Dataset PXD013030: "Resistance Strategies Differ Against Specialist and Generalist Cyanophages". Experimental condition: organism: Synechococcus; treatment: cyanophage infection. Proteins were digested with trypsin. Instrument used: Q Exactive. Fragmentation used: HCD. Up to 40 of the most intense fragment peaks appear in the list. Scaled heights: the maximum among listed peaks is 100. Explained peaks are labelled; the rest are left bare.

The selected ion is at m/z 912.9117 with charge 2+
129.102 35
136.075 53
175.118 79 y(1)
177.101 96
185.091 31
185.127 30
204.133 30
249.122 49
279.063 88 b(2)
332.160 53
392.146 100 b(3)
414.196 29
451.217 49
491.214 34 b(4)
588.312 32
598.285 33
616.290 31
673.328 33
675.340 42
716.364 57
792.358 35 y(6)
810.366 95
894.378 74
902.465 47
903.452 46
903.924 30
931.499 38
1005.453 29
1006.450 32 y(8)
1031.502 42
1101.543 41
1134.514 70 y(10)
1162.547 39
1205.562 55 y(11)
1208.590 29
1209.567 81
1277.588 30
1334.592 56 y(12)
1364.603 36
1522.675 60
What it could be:
1) DM(diox)LVEAGADVLDNQM(ox)R (prob. 85%)
Mods: dioxidation on M2 and oxidation on M15; Theoretical neutral mass: 1823.8030 Da; Bond coverage: 8 of 15; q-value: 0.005